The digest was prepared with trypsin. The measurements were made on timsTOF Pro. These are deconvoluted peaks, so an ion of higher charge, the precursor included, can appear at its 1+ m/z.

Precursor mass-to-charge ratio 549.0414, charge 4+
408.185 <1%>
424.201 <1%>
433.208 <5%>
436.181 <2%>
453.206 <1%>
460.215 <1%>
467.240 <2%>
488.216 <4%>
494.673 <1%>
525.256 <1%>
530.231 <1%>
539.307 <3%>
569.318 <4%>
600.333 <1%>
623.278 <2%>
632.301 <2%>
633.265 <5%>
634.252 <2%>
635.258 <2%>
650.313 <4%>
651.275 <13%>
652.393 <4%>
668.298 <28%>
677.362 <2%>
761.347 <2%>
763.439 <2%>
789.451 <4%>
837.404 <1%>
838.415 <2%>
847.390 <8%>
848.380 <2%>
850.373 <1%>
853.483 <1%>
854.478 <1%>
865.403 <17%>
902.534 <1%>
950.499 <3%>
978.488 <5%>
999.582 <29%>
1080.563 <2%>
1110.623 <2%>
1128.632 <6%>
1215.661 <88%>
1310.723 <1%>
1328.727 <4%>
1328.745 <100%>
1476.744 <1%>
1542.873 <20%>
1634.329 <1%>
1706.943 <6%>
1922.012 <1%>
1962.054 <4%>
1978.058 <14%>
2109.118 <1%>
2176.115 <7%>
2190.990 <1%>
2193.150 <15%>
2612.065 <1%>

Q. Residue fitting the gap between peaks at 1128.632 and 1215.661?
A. A difference of 87.029 is observed; it matches serine (S), residue mass 87.032.

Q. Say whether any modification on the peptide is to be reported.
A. Yes, specifically hydroxyisobutyrylation on K7.

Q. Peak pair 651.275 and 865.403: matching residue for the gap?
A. The gap amounts to 214.128; the matching residue is lysine (K) with hydroxyisobutyrylation at residue mass 214.132.

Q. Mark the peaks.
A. [(424.201, "b7-H2O 2+"), (433.208, "b7 2+"), (436.181, "internal GSQY"), (460.215, "a5"), (488.216, "b5"), (539.307, "y4"), (569.318, "y13 3+"), (623.278, "a6"), (633.265, "b6-H2O"), (634.252, "b6-NH3"), (651.275, "b6"), (652.393, "y5"), (763.439, "y12-NH3 2+"), (789.451, "y6"), (847.390, "b7-H2O"), (848.380, "b7-NH3"), (853.483, "y13 2+"), (865.403, "b7"), (902.534, "y7"), (950.499, "a8"), (978.488, "b8"), (999.582, "y8"), (1110.623, "y9-H2O"), (1128.632, "y9"), (1215.661, "y10"), (1310.723, "y11-H2O"), (1328.745, "y11"), (1542.873, "y12"), (1978.058, "y16"), (2193.150, "parent")]

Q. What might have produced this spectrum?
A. SQGSQYK[hydroxyisobutyryl]ISEPLHIHQVR (confidence 0.90)

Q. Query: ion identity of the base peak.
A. Peak m/z 1328.745 -> y11: the last 11 residues (ISEPLHIHQVR), charge 1+.

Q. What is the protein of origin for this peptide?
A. Acyl-coenzyme A thioesterase 9, mitochondrial (Acot9, Q9R0X4), residues 23 to 40.

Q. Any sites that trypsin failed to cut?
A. Zero.

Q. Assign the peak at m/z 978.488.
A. The signal at m/z 978.488 corresponds to b8, namely the first 8 residues (SQGSQYKI), charge 1+.